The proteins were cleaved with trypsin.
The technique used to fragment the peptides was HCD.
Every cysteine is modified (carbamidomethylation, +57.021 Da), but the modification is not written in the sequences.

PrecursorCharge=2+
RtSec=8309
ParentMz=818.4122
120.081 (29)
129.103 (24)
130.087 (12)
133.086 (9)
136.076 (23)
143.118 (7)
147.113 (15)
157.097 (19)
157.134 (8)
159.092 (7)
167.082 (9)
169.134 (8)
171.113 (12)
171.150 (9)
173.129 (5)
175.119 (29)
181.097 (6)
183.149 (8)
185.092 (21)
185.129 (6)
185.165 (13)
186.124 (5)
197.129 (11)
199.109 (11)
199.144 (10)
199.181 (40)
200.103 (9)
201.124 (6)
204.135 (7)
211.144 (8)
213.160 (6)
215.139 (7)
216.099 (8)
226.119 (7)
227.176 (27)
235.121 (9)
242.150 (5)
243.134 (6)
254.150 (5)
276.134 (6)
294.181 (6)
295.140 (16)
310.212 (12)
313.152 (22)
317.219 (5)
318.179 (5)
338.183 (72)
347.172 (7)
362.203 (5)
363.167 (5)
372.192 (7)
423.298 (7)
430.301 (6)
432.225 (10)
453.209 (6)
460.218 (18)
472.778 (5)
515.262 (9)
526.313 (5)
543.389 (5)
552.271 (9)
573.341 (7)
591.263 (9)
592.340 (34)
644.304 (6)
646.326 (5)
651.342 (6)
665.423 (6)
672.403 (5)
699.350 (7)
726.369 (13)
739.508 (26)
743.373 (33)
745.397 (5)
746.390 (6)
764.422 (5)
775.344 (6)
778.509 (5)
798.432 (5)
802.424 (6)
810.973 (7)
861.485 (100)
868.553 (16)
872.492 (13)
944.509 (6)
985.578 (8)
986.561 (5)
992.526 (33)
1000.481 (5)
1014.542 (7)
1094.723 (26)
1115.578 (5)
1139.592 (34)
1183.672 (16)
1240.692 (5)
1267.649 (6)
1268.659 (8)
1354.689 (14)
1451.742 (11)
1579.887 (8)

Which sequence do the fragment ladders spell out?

The precursor is at m/z 818.4122, its charge is 2+, and its neutral mass is 1634.810 Da.

The y series is read from the C-terminus and starts from water plus a proton (19.018):
y1 175.119: +156.101 = R
y2 338.183: +163.064 = Y
y3 453.209: +115.026 = D
y5 651.342: +198.133 = a gap consistent with V + V
y6 764.422: +113.080 = L/I
y7 861.485: +97.063 = P
y8 992.526: +131.041 = M
y9 1139.592: +147.066 = F
y10 1267.649: +128.057 = Q
y11 1354.689: +87.040 = S
y12 1451.742: +97.053 = P
From the final y ion to the whole peptide (MH+): 184.08 = a gap (could be P + S, in either order)

b series (read from the N-terminus; start 1.007, a proton):
b2 185.092: +184.085 = a gap (could be P + S, in either order)
b 644.304: +459.212 = a gap, left open
b 775.344: +131.040 = M

The steps fix [184.085 Da]PSQFMPL[198.133 Da]DYR, where a mass stands for residues that they leave open. L stands for leucine or isoleucine, which have the same mass.

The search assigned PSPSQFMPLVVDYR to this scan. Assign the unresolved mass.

184.085: PS, 184.085 by calculation
198.133: VV, 198.137 by calculation
Calculated mass 1634.813 Da; observed 1634.810 Da.

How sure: 0.99
Assignments: 120.081 -> immonium F, 136.076 -> immonium Y, 157.097 -> a2+, 167.082 -> b2-H2O+, 175.119 -> y1+, 185.092 -> b2+, 254.150 -> a3+, 295.140 -> internal-PSQ-H2O, 310.212 -> internal-PLV, 313.152 -> internal-PSQ, 338.183 -> y2+, 363.167 -> internal-SQF, 453.209 -> y3+, 460.218 -> internal-PSQF, 591.263 -> internal-PSQFM, 644.304 -> b6+, 651.342 -> y5+, 726.369 -> y12++, 764.422 -> y6+, 775.344 -> b7+, 861.485 -> y7+, 992.526 -> y8+, 1139.592 -> y9+, 1267.649 -> y10+, 1268.659 -> y10+ isotope, 1354.689 -> y11+, 1451.742 -> y12+